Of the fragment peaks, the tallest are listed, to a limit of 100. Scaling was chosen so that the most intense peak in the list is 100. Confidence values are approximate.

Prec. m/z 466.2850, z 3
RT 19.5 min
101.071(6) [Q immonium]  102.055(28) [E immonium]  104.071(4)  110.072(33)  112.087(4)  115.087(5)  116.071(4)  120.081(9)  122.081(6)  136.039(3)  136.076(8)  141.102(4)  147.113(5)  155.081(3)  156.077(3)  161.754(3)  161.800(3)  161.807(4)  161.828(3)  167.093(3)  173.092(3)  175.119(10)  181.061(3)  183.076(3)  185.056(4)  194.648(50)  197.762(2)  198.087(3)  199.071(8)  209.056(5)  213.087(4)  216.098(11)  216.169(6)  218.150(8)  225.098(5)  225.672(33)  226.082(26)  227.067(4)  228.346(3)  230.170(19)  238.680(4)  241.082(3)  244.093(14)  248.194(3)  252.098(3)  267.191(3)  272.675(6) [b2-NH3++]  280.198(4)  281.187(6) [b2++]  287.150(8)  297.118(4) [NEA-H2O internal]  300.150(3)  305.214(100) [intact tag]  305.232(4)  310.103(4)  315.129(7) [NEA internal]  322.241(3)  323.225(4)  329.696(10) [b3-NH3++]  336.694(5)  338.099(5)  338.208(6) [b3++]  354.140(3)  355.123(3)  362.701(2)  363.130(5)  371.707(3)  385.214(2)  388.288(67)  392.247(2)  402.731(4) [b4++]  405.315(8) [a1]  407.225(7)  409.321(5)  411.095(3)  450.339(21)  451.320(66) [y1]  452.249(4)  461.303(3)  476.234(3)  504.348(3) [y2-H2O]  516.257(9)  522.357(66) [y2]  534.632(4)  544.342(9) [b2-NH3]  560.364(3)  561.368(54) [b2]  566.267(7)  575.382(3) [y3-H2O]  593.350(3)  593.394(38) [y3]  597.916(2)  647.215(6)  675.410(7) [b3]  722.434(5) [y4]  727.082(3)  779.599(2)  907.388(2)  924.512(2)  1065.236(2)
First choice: K[TMTpro]QNEAAK[TMTpro]
Certainty: possible, 50%

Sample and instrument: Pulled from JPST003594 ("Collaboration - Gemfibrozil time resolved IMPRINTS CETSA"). Organism: Homo sapiens. The sample: strain: PC3; fraction: 7. Digestion of the proteins employed trypsin. MS2 spectra: HCD, acquired on Q Exactive.